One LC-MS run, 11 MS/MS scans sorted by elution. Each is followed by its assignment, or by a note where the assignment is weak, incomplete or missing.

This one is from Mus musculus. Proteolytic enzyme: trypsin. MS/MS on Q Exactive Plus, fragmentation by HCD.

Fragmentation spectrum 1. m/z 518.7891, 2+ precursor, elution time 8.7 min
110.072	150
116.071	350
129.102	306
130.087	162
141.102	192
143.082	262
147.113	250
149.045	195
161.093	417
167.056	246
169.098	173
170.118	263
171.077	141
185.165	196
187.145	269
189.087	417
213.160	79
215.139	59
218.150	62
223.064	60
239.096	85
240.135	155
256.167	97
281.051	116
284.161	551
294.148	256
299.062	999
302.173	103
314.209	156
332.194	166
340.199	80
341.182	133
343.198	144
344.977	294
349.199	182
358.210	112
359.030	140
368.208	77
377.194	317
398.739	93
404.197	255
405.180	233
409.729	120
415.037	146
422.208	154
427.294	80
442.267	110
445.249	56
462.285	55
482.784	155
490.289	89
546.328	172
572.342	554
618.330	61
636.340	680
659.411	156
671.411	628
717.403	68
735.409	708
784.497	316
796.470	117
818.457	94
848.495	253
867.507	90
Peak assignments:
147.113  y1
294.148  y2
422.208  y3
636.340  y4
735.409  y5
368.208  y5^2+
848.495  y6
189.087  b2
302.173  b3
129.102  y1-H2O
130.087  y1-NH3
358.210  y3-CH4SO
404.197  y3-H2O
405.180  y3-NH3
572.342  y4-CH4SO
618.330  y4-H2O
671.411  y5-CH4SO
784.497  y6-CH4SO
171.077  b2-H2O
284.161  b3-H2O
161.093  a2
314.209  int TIV
427.294  int IVK(+86.04)
442.267  int VK(+86.04)Q
Candidate sequences: {"STIVK(+86.04)QM(+15.99)K": "probable, 90%"}
Modifications: hydroxyisobutyrylation on K5 and oxidation on M7 | Backbone bonds with an ion: 6 of 7 | Precursor neutral mass: 1035.564 Da | Order not fixed by the main ion series: S1-T2

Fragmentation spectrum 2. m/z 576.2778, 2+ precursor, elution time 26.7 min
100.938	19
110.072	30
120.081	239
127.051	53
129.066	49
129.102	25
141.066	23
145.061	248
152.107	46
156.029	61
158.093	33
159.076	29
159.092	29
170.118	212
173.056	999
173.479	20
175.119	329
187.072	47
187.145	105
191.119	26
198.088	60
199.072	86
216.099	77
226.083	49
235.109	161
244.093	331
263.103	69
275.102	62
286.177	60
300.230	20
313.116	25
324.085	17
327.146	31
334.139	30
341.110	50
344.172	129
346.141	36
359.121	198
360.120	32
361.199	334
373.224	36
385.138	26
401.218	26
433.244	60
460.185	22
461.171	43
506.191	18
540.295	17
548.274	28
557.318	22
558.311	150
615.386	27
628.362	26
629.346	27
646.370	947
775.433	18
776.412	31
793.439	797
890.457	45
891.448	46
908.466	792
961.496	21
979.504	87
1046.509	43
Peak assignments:
175.119  y1
361.199  y2
646.370  y4
793.439  y5
908.466  y6
979.504  y7
173.056  b2
244.093  b3
359.121  b4
506.191  b5
158.093  y1-NH3
344.172  y2-NH3
557.318  y3-H2O
558.311  y3-NH3
628.362  y4-H2O
629.346  y4-NH3
776.412  y5-NH3
890.457  y6-H2O
961.496  y7-H2O
226.083  b3-H2O
341.110  b4-H2O
145.061  a2
216.099  a3
129.066  int GA
159.076  int AD-CO
187.072  int AD
235.109  int DF-CO
263.103  int DF
286.177  int AK(+86.04)
334.139  int ADF
373.224  int K(+86.04)W-CO
401.218  int K(+86.04)W
433.244  int FAK(+86.04)
548.274  int DFAK(+86.04)
120.081  imm(F)
159.092  imm(W)
Candidate sequences: {"DGADFAK(+86.04)WR": "probable, 90%"}
Modifications: hydroxyisobutyrylation on K7 | Backbone bonds with an ion: 6 of 8 | Precursor neutral mass: 1150.541 Da | Order not fixed by the main ion series: D1-G2, A6-K7

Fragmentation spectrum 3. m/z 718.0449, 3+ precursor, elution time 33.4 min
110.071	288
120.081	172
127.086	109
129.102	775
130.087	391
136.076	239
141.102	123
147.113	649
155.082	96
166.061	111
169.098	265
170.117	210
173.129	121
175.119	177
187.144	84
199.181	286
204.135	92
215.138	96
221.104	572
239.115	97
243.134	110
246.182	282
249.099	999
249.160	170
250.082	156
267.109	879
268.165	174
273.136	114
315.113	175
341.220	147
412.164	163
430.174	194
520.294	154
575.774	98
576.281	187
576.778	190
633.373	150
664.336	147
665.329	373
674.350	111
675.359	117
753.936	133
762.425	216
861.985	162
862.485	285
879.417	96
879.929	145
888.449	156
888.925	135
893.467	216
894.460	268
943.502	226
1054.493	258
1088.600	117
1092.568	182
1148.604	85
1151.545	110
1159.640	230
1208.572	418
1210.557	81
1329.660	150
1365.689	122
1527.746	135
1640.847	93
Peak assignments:
147.113  y1
246.182  y2
753.936  y12^2+
861.985  y14^2+
943.502  y15^2+
267.109  b2
430.174  b3
129.102  y1-H2O
130.087  y1-NH3
249.099  b2-H2O
412.164  b3-H2O
888.925  b14-NH3^2+
239.115  a2
110.071  imm(H)
120.081  imm(F)
136.076  imm(Y)
862.485  y14^2+ isotope
Candidate sequences: {"EHYTDLK(+86.04)DRPFFTGLVK": "unlikely, 30%", "anything else": "likely, 70%"}
Precursor neutral mass: 2151.113 Da

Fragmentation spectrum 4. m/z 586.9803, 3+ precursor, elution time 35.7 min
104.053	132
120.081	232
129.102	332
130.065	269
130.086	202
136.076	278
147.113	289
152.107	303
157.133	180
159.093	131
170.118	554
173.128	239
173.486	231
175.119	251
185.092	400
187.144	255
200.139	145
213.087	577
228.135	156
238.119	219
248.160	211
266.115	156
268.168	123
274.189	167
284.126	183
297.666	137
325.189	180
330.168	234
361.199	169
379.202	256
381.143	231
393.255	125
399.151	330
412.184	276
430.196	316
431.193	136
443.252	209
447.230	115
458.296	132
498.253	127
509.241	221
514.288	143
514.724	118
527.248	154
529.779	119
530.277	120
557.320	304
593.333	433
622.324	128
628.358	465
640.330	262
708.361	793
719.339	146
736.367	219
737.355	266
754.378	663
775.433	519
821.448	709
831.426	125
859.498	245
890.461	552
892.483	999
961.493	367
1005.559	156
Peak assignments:
147.113  y1
248.160  y2
379.202  y3
593.333  y4
708.361  y5
821.448  y6
892.483  y7
1005.559  y8
430.196  b4
527.248  b5
640.330  b6
754.378  b7
129.102  y1-H2O
130.086  y1-NH3
412.184  b4-H2O
509.241  b5-H2O
622.324  b6-H2O
736.367  b7-H2O
737.355  b7-NH3
325.189  int PLN
443.252  int IDK(+86.04)
447.230  int K(+86.04)MT
514.288  int AIDK(+86.04)
104.053  imm(M)
Candidate sequences: {"EKGDPLNIAIDK(+86.04)MTK": "probable, 90%"}
Modifications: hydroxyisobutyrylation on K12 | Backbone bonds with an ion: 11 of 14 | Precursor neutral mass: 1757.919 Da | Order not fixed by the main ion series: E1-D4

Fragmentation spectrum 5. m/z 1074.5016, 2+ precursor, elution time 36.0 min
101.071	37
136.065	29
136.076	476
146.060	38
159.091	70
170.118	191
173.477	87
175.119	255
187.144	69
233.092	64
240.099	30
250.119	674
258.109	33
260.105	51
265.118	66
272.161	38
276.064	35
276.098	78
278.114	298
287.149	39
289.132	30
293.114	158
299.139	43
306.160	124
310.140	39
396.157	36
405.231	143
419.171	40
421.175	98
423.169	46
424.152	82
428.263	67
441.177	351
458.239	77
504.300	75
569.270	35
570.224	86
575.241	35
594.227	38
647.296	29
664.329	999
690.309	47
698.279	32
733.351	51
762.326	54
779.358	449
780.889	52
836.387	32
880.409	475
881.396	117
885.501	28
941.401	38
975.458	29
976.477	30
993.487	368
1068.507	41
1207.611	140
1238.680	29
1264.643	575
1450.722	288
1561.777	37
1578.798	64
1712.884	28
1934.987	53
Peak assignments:
175.119  y1
306.160  y2
405.231  y3
504.300  y4
664.329  y5
779.358  y6
880.409  y7
993.487  y8
1207.611  y9
1264.643  y10
1450.722  y11
1578.798  y12
278.114  b2
441.177  b3
570.224  b4
698.279  b5
289.132  y2-NH3
647.296  y5-NH3
762.326  y6-NH3
780.889  y12-H2O^2+
260.105  b2-H2O
423.169  b3-H2O
424.152  b3-NH3
250.119  a2
240.099  int EQ-H2O
258.109  int EQ
265.118  int YE-CO
272.161  int GK(+86.04)
276.064  int DC(+57.02)
293.114  int YE
421.175  int YEQ
458.239  int WGK(+86.04)
101.071  imm(Q)
136.076  imm(Y)
159.091  imm(W)
Candidate sequences: {"NYYEQWGK(+86.04)LTDC(+57.02)VVMR": "probable, 90%"}
Modifications: hydroxyisobutyrylation on K8 and carbamidomethylation on C12 | Backbone bonds with an ion: 14 of 15 | Precursor neutral mass: 2146.989 Da | Order not fixed by the main ion series: N1-Y2

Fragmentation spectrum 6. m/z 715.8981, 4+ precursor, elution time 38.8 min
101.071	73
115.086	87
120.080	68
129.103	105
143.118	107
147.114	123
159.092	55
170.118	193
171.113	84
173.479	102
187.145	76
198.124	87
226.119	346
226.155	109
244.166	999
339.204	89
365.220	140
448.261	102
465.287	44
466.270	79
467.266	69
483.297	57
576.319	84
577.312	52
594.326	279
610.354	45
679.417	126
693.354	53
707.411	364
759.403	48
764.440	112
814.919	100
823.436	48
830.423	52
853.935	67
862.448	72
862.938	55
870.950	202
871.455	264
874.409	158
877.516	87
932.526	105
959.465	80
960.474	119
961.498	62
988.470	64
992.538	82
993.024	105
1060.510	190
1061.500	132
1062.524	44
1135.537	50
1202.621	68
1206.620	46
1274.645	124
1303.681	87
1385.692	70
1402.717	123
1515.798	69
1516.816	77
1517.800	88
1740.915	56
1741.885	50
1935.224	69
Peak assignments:
147.114  y1
244.166  y2
1202.621  y10
1517.800  y12
759.403  y12^2+
823.436  y13^2+
992.538  y16^2+
171.113  b2
365.220  b4
764.440  b8
877.516  b9
129.103  y1-H2O
226.155  y2-H2O
814.919  y13-NH3^2+
871.455  y14-NH3^2+
143.118  a2
339.204  int QIP
466.270  int PPGLT
467.266  int QIPQ
594.326  int PPGLTQ
610.354  int PGLTQI
101.071  imm(Q)
120.080  imm(F)
Candidate sequences: {"VAPPGLTQIPQIQK(+86.04)TEISFRPNDPK": "possible, 40%", "anything else": "possible, 60%"}
Precursor neutral mass: 2859.563 Da

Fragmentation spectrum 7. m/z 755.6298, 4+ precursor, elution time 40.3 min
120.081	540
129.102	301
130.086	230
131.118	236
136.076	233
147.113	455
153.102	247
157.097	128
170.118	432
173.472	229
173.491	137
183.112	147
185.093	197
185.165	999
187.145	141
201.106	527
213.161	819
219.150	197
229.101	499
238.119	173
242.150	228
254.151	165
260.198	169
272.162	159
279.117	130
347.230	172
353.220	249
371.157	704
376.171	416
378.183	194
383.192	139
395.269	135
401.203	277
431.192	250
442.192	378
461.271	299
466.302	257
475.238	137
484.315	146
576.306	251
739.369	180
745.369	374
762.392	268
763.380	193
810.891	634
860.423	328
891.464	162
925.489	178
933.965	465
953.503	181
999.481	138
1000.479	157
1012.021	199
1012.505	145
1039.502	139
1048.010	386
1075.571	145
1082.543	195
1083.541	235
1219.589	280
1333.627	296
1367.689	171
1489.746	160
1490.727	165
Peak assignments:
147.113  y1
260.198  y2
347.230  y3
461.271  y4
576.306  y5
739.369  y6
953.503  y7
1082.543  y8
1219.589  y9
1333.627  y10
1489.746  y12
745.369  y12^2+
810.891  y13^2+
860.423  y14^2+
933.965  y15^2+
999.481  y16^2+
1048.010  y17^2+
1083.541  y18^2+
213.161  b2
484.315  b5
925.489  b10
129.102  y1-H2O
130.086  y1-NH3
1039.502  y17-NH3^2+
395.269  b4-H2O
466.302  b5-H2O
185.165  a2
157.097  int GV
185.093  int PS
201.106  int PM-CO
229.101  int PM
254.151  int ISA-H2O
272.162  int ISA
279.117  int MF
371.157  int PSAD
376.171  int PMF
378.183  int MFV
442.192  int PSADA
475.238  int PMFV
120.081  imm(F)
136.076  imm(Y)
Candidate sequences: {"VIISAPSADAPMFVMGVNHEK(+86.04)YDNSLK": "probable, 90%"}
Modifications: hydroxyisobutyrylation on K21 | Backbone bonds with an ion: 19 of 26 | Precursor neutral mass: 3018.490 Da | Order not fixed by the main ion series: V1-I2, I3-A5, P6-D9, G16-V17

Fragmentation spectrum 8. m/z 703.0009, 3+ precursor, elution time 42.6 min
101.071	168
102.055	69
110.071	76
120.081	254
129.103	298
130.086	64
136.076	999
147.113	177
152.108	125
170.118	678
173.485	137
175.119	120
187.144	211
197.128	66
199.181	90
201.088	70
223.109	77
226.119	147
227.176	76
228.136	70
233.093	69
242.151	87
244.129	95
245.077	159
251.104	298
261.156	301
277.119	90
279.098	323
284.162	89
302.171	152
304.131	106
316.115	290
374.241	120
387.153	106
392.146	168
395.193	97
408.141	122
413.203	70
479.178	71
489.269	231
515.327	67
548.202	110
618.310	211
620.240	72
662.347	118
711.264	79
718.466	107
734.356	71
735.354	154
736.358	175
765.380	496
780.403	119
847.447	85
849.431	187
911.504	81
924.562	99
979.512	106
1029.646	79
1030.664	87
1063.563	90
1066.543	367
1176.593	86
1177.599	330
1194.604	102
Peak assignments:
147.113  y1
261.156  y2
374.241  y3
489.269  y4
618.310  y5
765.380  y6
979.512  y7
1066.543  y8
1194.604  y9
279.098  b2
408.141  b3
479.178  b4
129.103  y1-H2O
130.086  y1-NH3
244.129  y2-NH3
1176.593  y9-H2O
251.104  a2
201.088  int EA
228.136  int LN
242.151  int IQ
245.077  int DE
277.119  int FE
284.162  int SK(+86.04)-H2O
302.171  int SK(+86.04)
316.115  int DEA
387.153  int DEAA
392.146  int FED
101.071  imm(Q)
102.055  imm(E)
120.081  imm(F)
136.076  imm(Y)
Candidate sequences: {"YDEAASYIQSK(+86.04)FEDLNK": "probable, 90%"}
Modifications: hydroxyisobutyrylation on K11 | Backbone bonds with an ion: 12 of 16 | Precursor neutral mass: 2105.981 Da | Order not fixed by the main ion series: Y1-D2, A5-I8

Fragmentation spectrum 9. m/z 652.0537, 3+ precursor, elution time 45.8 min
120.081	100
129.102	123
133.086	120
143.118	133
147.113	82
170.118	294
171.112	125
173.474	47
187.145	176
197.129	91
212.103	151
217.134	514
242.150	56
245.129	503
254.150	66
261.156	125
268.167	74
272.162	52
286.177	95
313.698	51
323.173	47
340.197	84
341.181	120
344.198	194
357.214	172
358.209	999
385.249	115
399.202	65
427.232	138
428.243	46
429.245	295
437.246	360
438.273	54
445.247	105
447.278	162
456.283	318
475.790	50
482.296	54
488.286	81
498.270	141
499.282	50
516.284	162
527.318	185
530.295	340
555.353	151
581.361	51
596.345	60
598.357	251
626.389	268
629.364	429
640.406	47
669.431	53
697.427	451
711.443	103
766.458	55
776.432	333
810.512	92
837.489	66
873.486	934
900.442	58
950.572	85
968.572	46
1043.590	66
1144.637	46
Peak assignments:
147.113  y1
261.156  y2
358.209  y3
429.245  y4
530.295  y5
629.364  y6
776.432  y7
873.486  y8
437.246  y8^2+
1043.590  y10
1144.637  y11
171.112  b2
242.150  b3
456.283  b4
555.353  b5
626.389  b6
313.698  b6^2+
697.427  b7
810.512  b8
968.572  b10
129.102  y1-H2O
340.197  y3-H2O
341.181  y3-NH3
428.243  y8-H2O^2+
438.273  b4-H2O
447.278  b9-H2O^2+
950.572  b10-H2O
475.790  b10-H2O^2+
143.118  a2
669.431  a7
212.103  int PN
217.134  int PF-CO
245.129  int PF
254.150  int LTG-H2O
268.167  int GLP
272.162  int LTG
286.177  int AK(+86.04)
344.198  int PFV
357.214  int AAK(+86.04)
385.249  int AK(+86.04)V
445.247  int PFVT
516.284  int PFVTA
120.081  imm(F)
Candidate sequences: {"VAAK(+86.04)VAALTGLPFVTAPNK": "probable, 90%"}
Modifications: hydroxyisobutyrylation on K4 | Backbone bonds with an ion: 17 of 18 | Precursor neutral mass: 1953.139 Da | Order not fixed by the main ion series: V1-A2

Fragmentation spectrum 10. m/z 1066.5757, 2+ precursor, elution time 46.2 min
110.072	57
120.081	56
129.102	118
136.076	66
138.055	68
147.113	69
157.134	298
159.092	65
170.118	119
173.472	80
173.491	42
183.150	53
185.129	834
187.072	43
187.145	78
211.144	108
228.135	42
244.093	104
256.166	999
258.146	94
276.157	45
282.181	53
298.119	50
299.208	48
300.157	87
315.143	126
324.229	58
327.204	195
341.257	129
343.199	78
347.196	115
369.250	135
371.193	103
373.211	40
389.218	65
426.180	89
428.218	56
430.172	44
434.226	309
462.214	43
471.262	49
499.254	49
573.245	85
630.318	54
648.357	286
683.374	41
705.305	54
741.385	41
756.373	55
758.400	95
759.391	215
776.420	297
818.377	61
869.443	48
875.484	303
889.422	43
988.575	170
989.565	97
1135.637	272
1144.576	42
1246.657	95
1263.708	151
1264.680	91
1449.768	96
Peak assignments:
147.113  y1
276.157  y2
347.196  y3
434.226  y4
648.357  y5
776.420  y6
875.484  y7
988.575  y8
1135.637  y9
1263.708  y10
1449.768  y11
185.129  b2
256.166  b3
369.250  b4
683.374  b7
869.443  b8
1144.576  b10
129.102  y1-H2O
258.146  y2-H2O
758.400  y6-H2O
759.391  y6-NH3
1246.657  y10-NH3
157.134  a2
341.257  a4
187.072  int AD
228.135  int VQ
244.093  int DQ
300.157  int LAD
327.204  int AALA
343.199  int QK(+86.04)
371.193  int ALAD
373.211  int K(+86.04)SA
389.218  int QFL
428.218  int LADQ
430.172  int DQW
462.214  int WQF
120.081  imm(F)
159.092  imm(W)
Candidate sequences: {"LAALADQWQFLVQK(+86.04)SAEK": "probable, 90%"}
Modifications: hydroxyisobutyrylation on K14 | Backbone bonds with an ion: 14 of 17 | Precursor neutral mass: 2131.137 Da | Order not fixed by the main ion series: L1-A2, A5-Q7

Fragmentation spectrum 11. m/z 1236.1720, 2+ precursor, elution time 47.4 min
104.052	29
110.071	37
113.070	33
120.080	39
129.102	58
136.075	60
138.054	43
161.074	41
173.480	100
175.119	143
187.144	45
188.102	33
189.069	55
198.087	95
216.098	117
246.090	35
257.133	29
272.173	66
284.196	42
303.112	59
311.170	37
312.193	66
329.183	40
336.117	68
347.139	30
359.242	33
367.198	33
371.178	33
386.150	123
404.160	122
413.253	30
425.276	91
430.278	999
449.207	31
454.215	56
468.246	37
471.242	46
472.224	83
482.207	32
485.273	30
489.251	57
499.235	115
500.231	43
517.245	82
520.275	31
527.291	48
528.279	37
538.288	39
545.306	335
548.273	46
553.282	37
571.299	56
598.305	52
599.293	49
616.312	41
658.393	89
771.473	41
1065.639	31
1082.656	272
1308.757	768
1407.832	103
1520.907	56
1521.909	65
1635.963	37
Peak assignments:
175.119  y1
359.242  y3
430.278  y4
545.306  y5
658.393  y6
771.473  y7
1082.656  y9
1308.757  y11
1407.832  y12
1520.907  y13
189.069  b2
303.112  b3
404.160  b4
517.245  b5
616.312  b6
413.253  y4-NH3
527.291  y5-H2O
528.279  y5-NH3
1065.639  y9-NH3
386.150  b4-H2O
499.235  b5-H2O
598.305  b6-H2O
599.293  b6-NH3
161.074  a2
489.251  a5
188.102  int NT-CO
198.087  int NT-H2O
216.098  int NT
246.090  int MN
284.196  int PK(+86.04)-CO
311.170  int NTL-H2O
312.193  int PK(+86.04)
329.183  int NTL
336.117  int GYD
347.139  int MNT
425.276  int PK(+86.04)I
449.207  int GYDL
538.288  int PEPK(+86.04)
104.052  imm(M)
136.075  imm(Y)
1521.909  y13 isotope
Candidate sequences: {"GMNTLVGYDLVPEPK(+86.04)IIDAALR": "probable, 90%"}
Modifications: hydroxyisobutyrylation on K15 | Backbone bonds with an ion: 15 of 21 | Precursor neutral mass: 2470.329 Da | Order not fixed by the main ion series: G1-M2, G7-D9, P12-E13, P14-K15, A20-L21